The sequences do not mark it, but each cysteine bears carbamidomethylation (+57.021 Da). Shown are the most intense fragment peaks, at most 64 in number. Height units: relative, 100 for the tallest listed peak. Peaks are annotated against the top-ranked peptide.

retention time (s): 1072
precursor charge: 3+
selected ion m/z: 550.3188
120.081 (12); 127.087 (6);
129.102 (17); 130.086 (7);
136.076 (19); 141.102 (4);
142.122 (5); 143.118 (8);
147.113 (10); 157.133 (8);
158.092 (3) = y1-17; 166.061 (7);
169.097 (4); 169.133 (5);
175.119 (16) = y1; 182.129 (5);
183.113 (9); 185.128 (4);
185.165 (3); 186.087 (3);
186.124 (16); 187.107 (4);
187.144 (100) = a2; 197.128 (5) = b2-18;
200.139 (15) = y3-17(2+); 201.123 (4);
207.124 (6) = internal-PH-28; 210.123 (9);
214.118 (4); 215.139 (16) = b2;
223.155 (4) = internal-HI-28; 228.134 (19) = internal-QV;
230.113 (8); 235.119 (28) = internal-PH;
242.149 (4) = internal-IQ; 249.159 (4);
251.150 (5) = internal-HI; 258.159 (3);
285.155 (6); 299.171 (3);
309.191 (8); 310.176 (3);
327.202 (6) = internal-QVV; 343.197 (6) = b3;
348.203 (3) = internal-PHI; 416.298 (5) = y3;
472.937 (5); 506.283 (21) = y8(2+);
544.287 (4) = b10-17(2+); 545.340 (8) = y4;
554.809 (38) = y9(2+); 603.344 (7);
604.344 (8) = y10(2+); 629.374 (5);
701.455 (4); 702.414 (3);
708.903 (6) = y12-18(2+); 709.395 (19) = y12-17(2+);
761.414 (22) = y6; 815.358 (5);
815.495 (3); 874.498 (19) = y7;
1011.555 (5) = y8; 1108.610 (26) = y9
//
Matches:
- TIQVVPHITDEIKR | 99%
Calculated monoisotopic mass: 1647.9308 Da; Precursor mass error: +2.3 ppm; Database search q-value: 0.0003; Observed mass: 1647.935 Da; Order not fixed by the main ion series: T1-I2, T9-D10, I12-K13

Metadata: The digestion used trypsin. Run on Q Exactive, fragmented with HCD.